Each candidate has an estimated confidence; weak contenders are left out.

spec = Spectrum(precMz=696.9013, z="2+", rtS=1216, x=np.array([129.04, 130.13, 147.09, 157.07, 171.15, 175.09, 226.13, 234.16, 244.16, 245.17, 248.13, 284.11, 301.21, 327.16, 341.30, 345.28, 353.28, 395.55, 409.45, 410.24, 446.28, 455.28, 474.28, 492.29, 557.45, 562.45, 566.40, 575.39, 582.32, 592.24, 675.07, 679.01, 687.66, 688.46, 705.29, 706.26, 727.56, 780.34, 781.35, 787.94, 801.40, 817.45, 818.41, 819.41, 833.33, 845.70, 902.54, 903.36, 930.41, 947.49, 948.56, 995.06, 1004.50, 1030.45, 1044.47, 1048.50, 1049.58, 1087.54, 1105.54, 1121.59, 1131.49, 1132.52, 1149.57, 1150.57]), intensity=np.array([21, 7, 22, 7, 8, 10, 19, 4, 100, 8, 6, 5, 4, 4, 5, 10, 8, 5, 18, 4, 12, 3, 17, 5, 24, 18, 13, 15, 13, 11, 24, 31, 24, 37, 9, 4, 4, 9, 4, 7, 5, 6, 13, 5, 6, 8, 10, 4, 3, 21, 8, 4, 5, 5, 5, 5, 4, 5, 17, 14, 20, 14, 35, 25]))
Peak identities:
147.09	y1 +K
244.16	y2 +P
345.28	y3 +T
446.28	y4 +T
688.46	y6 +LE
341.30	b3 +ALR
455.28	b4 +N
592.24	b5 +H
705.29	b6 +L
818.41	b7 +L
947.49	b8 +E
474.28	b8^2+
1048.50	b9 +T
1149.57	b10 +T
129.04	y1-H2O
226.13	y2-H2O
327.16	y3-H2O
930.41	b8-NH3
1030.45	b9-H2O
1131.49	b10-H2O
157.07	a2
1121.59	a10
575.39	y5 or b5-NH3
706.26	b6 M+1
819.41	b7 M+1
948.56	b8 M+1
1049.58	b9 M+1
1132.52	b10-H2O M+1
1150.57	b10 M+1
Best candidate: ALRNHLLETTPK
Certainty: almost certain, 99%
Mods: none
Elemental formula: C61H105N19O18
Calculated monoisotopic mass: 1391.7885 Da
Explained intensity: 58%
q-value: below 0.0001
Source protein: Serine/threonine-protein kinase TAO1 (Taok1, Q5F2E8)
Species: Mus musculus
Measured neutral mass: 1391.788 Da

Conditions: Digestion: trypsin. Data were collected with HCD fragmentation on Orbitrap Fusion. MS2 resolution: low (0.5 m/z tolerance).